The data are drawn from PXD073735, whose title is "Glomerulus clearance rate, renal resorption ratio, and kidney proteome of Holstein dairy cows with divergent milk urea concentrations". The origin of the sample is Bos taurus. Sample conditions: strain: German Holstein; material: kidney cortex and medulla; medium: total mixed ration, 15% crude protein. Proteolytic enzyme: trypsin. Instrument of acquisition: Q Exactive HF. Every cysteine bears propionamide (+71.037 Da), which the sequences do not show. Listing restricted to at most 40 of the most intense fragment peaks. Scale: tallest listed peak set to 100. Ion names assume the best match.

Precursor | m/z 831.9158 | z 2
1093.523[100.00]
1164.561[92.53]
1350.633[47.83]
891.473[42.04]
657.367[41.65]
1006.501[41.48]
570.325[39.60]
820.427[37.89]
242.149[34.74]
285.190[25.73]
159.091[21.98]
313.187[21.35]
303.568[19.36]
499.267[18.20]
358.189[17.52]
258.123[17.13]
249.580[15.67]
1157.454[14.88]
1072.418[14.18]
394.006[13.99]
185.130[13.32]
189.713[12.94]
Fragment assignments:
y10 1093.523
y11 1164.561
y12 1350.633
y8 891.473
y6 657.367
y9 1006.501
y5 570.325
y7 820.427
b3 242.149
a4 285.190
imm W 159.091
b4 313.187
b5 499.267
AW internal 258.123
b2 185.130
Proposed peptide: LAGAWASDAYSPQGLR
Probability correct: 99%
Elemental formula: C74H111N21O23
Monoisotopic mass: 1661.8162 Da
Mass error: +0.5 ppm
Backbone bonds with an ion: 10 of 15
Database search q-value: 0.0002
Protein: Cytochrome c oxidase subunit 7A2-like, mitochondrial (COX7A2L, Q3T061)
Protein positions: 12-27
Measured neutral mass: 1661.817 Da